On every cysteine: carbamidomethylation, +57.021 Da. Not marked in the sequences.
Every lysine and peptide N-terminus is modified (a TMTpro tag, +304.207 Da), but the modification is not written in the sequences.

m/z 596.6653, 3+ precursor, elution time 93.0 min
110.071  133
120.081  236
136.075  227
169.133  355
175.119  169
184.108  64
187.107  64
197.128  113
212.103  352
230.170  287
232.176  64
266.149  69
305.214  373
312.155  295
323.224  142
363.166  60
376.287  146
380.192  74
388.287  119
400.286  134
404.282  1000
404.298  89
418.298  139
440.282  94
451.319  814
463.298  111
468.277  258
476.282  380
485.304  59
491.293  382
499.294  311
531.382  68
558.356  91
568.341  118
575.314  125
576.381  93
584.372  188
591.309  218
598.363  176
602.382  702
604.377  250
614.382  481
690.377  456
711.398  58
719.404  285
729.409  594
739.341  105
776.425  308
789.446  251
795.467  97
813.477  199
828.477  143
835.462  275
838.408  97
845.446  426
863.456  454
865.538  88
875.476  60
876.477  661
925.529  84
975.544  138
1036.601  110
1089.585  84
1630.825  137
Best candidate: WLDGSPVDYK, probability 0.99
Theoretical neutral mass: 1786.9751 Da; Bonds covered: 9 of 9; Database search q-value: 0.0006; Species: Mus musculus; Residues whose order the peaks leave open: none
Assignments:
110.071  133 "unknown"
120.081  236 "unknown"
136.075  227 "imm Y"
169.133  355 "unknown"
175.119  169 "unknown"
184.108  64 "unknown"
187.107  64 "unknown"
197.128  113 "unknown"
212.103  352 "unknown"
230.170  287 "unknown"
232.176  64 "unknown"
266.149  69 "unknown"
305.214  373 "cleaved tag"
312.155  295 "int PVD"
323.224  142 "unknown"
363.166  60 "unknown"
376.287  146 "unknown"
380.192  74 "unknown"
388.287  119 "unknown"
400.286  134 "unknown"
404.282  1000 "unknown"
404.298  89 "unknown"
418.298  139 "unknown"
440.282  94 "unknown"
451.319  814 "y1"
463.298  111 "a1"
468.277  258 "unknown"
476.282  380 "unknown"
485.304  59 "unknown"
491.293  382 "b1"
499.294  311 "unknown"
531.382  68 "unknown"
558.356  91 "unknown"
568.341  118 "unknown"
575.314  125 "unknown"
576.381  93 "a2"
584.372  188 "unknown"
591.309  218 "unknown"
598.363  176 "unknown"
602.382  702 "unknown"
604.377  250 "b2"
614.382  481 "y2"
690.377  456 "unknown"
711.398  58 "y3-H2O"
719.404  285 "b3"
729.409  594 "y3"
739.341  105 "unknown"
776.425  308 "b4"
789.446  251 "unknown"
795.467  97 "unknown"
813.477  199 "unknown"
828.477  143 "y4"
835.462  275 "a5"
838.408  97 "unknown"
845.446  426 "b5-H2O"
863.456  454 "b5"
865.538  88 "unknown"
875.476  60 "unknown"
876.477  661 "unknown"
925.529  84 "y5"
975.544  138 "unknown"
1036.601  110 "unknown"
1089.585  84 "unknown"
1630.825  137 "unknown"

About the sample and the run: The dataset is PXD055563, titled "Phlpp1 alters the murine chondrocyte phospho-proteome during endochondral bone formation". The sample is from Mus musculus. Sample conditions: material: chondrocytes; extract: total protein (unenriched); fraction: 09. Peptides were generated by digestion with trypsin. Instrument = Orbitrap Fusion Lumos.